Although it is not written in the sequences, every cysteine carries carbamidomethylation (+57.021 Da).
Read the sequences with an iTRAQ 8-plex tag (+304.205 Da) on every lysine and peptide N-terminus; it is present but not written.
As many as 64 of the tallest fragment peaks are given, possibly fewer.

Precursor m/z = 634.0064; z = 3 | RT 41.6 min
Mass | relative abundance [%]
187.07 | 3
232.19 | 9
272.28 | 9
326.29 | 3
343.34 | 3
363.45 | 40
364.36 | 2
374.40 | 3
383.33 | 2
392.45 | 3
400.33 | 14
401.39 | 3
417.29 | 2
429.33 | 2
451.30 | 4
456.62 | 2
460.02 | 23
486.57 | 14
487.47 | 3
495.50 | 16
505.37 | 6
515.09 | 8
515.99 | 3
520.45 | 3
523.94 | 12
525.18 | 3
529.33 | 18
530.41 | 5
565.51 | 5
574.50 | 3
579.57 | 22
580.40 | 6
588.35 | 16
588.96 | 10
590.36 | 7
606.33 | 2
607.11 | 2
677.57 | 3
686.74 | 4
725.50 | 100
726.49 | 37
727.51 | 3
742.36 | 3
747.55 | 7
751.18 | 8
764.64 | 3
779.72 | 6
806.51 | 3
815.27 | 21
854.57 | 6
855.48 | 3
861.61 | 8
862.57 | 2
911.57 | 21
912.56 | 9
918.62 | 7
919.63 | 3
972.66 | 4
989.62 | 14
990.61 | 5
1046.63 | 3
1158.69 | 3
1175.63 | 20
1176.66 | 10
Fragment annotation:
m/z 272.28: y2
m/z 326.29: y3-17
m/z 343.34: y3
m/z 363.45: y7^2
m/z 383.33: y4-17
m/z 392.45: b1
m/z 400.33: y4
m/z 401.39: y4 M+1
m/z 460.02: b6^2
m/z 495.50: b7^2
m/z 505.37: b2
m/z 520.45: y11^2
m/z 523.94: b8^2
m/z 529.33: y5
m/z 530.41: y5 M+1
m/z 579.57: b9-18^2
m/z 588.35: b9^2
m/z 725.50: y7
m/z 726.49: y7 M+1
m/z 747.55: b4
m/z 751.18: b12^2
m/z 815.27: b14^2
m/z 854.57: y8
m/z 855.48: y8 M+1
m/z 861.61: b5
m/z 862.57: b5 M+1
m/z 911.57: y9
m/z 912.56: y9 M+1
m/z 918.62: b6
m/z 919.63: b6 M+1
m/z 972.66: b7-17
m/z 989.62: b7
m/z 990.61: b7 M+1
m/z 1046.63: b8
m/z 1158.69: b9-17
m/z 1175.63: b9
m/z 1176.66: b9 M+1
Top hit: SLELNGAGEPVEGAPR
Assignment confidence: confident, 99%
Monoisotopic mass: 1899.0005 Da
Precursor mass error: -1.6 ppm
Precursor neutral mass: 1898.997 Da
Order not shown by the fragments: E3-L4, P10-V11, P15-R16

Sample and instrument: The sample is from Rattus rattus. Conditions of this sample: material: INS-1E insulinoma cells; strain: INS-1E. Protease for the digest: trypsin. Fragmentation: CID; instrument: LTQ Orbitrap Velos. Fragments were measured at unit resolution, so match them within 0.5 m/z.